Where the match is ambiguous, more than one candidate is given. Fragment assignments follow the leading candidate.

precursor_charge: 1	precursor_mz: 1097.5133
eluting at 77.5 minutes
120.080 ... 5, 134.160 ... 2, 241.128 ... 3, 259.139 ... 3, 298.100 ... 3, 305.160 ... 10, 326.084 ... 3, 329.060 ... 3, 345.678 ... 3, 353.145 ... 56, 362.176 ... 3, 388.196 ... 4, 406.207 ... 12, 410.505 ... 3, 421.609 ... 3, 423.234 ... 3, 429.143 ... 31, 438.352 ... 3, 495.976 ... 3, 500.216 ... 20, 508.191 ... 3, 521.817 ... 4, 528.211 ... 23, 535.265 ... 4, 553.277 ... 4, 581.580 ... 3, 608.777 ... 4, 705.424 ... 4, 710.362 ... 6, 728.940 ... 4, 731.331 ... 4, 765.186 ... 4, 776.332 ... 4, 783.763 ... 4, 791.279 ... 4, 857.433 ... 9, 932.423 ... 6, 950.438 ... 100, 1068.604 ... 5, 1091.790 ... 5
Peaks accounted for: b4 at 429.143 | b5 at 528.211 | a5 at 500.216 | y7 at 857.433 | b8 at 932.423 | Imm-F at 120.080 | b7 at 776.332 | y4-NH3 at 553.277 | y3 at 423.234 | b3 at 298.100
Best candidate: (pyro)-QEGMVFTRF (99%)
Formula: C50H72N12O14S | Theoretical neutral mass: 1096.5012 Da | Mass error: +4.4 ppm | Matched intensity: 28% | Bonds covered: 7 of 8 | Organism: Homo sapiens | Residues the ladder does not order: Q1-E2

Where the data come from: Taxonomy: Homo sapiens. Conditions of this sample: strain: C8166; material: T cell line cells; treatment: HIV-1 IIIB infection; extract: HLA class I-bound peptides (W6/32 immunoprecipitation). The samples were not digested with a protease. The peptides were measured on Orbitrap Fusion Lumos.